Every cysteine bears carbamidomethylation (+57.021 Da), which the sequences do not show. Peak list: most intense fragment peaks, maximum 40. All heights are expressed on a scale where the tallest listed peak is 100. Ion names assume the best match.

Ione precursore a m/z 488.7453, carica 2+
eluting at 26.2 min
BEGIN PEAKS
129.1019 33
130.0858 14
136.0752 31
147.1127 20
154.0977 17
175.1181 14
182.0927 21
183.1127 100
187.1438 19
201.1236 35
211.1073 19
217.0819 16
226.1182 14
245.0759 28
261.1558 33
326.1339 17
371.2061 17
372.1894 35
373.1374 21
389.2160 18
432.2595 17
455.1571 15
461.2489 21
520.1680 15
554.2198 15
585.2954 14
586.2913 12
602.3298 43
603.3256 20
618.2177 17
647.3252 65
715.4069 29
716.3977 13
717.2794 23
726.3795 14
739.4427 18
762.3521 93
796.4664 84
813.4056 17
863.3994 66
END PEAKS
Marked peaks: y1 (175.1181); y4 (461.2489); y5 (647.3252); y6 (762.3521); y7 (863.3994); a2 (187.1438)
Plausible peptides:
#1 LTDWNTAR	99%
Calculated monoisotopic mass: 975.4774 Da; Explained intensity: 24%; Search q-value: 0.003; Protein's organism: Rattus norvegicus; Residues whose order the peaks leave open: N5-A7

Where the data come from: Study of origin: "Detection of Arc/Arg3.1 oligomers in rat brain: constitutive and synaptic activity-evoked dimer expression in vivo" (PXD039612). The sample was taken from Rattus norvegicus. Proteins were proteolysed with trypsin. MS2 spectra: HCD, acquired on Orbitrap Exploris 480.